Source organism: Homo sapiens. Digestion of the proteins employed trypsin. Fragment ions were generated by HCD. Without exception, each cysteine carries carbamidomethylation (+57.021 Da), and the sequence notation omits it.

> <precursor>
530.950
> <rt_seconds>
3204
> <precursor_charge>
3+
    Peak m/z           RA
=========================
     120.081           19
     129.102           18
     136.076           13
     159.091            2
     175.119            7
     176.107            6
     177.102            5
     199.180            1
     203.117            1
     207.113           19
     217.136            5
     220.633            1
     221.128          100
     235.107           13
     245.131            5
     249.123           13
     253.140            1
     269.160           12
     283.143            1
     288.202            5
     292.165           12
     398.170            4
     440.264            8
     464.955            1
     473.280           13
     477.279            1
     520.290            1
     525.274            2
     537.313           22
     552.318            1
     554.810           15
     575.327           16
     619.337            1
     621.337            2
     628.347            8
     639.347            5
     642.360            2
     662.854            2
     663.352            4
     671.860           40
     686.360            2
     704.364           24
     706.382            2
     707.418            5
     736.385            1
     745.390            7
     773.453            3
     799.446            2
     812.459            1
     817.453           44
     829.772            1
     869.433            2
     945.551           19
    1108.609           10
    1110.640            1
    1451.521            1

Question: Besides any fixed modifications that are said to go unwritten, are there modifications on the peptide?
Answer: No.

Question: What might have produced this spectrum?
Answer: TFSFYKLETWLR
Posterior probability: 0.99
Not ruled out: none close

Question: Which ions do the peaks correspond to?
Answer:
mz,ion
120.081,imm. F
136.076,imm. Y
159.091,imm. W
175.119,y1
207.113,internal-FS-CO
221.128,a2
235.107,internal-FS
249.123,b2
288.202,y2
292.165,internal-YK
398.170,internal-SFY
473.280,y7++
525.274,prec-NH3+++
552.318,internal-FYKL
554.810,y8++
575.327,y4
619.337,y9-H2O++
628.347,y9++
662.854,y10-H2O++
663.352,y10-NH3++
671.860,y10++
686.360,y5-H2O
704.364,y5
736.385,y11-H2O++
745.390,y11++
799.446,y6-H2O
817.453,y6
945.551,y7
1108.609,y8